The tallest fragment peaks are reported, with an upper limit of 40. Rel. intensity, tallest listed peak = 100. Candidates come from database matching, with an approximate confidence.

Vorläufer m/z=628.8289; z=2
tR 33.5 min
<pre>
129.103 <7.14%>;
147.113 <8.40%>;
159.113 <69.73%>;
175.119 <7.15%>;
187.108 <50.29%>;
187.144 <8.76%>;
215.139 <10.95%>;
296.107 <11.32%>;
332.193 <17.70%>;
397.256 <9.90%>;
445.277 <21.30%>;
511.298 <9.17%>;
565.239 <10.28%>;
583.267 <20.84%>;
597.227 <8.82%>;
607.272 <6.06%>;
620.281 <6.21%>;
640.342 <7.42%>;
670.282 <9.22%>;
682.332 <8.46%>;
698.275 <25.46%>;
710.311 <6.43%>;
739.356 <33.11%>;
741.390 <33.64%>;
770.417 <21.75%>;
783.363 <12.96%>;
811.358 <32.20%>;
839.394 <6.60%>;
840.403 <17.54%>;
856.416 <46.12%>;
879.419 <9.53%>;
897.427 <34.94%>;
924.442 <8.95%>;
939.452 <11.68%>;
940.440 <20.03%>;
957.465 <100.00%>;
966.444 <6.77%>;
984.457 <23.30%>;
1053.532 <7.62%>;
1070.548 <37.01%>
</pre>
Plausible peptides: {"SVITDTENHIK": "99%"}
Precursor mass error: +1.9 ppm | Intensity explained: 55% | Bond coverage: 8 of 10 | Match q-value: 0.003 | Protein: Iron-containing alcohol dehydrogenase (FUT82_07395, A0AAE6IT57) | Position in protein: 150-160 | Order not shown by the fragments: S1-V2, H9-I10
Peak labels:
<pre>
129.103 <7.14%> "y1-18";
147.113 <8.40%> "y1";
159.113 <69.73%> "a2";
175.119 <7.15%> "?";
187.108 <50.29%> "b2";
187.144 <8.76%> "internal-IT-28";
215.139 <10.95%> "internal-IT";
296.107 <11.32%> "?";
332.193 <17.70%> "?";
397.256 <9.90%> "y3";
445.277 <21.30%> "?";
511.298 <9.17%> "y4";
565.239 <10.28%> "?";
583.267 <20.84%> "?";
597.227 <8.82%> "?";
607.272 <6.06%> "?";
620.281 <6.21%> "?";
640.342 <7.42%> "y5";
670.282 <9.22%> "?";
682.332 <8.46%> "?";
698.275 <25.46%> "?";
710.311 <6.43%> "?";
739.356 <33.11%> "?";
741.390 <33.64%> "y6";
770.417 <21.75%> "?";
783.363 <12.96%> "?";
811.358 <32.20%> "?";
839.394 <6.60%> "y7-17";
840.403 <17.54%> "?";
856.416 <46.12%> "y7";
879.419 <9.53%> "?";
897.427 <34.94%> "?";
924.442 <8.95%> "?";
939.452 <11.68%> "y8-18";
940.440 <20.03%> "y8-17";
957.465 <100.00%> "y8";
966.444 <6.77%> "?";
984.457 <23.30%> "?";
1053.532 <7.62%> "y9-17";
1070.548 <37.01%> "y9"
</pre>

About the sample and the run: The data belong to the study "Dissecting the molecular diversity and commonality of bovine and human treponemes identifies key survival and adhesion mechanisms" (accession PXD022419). Sample details: organism: Treponema phagedenis; material: cell pellet. Cleaved with trypsin. Spectra from Q Exactive.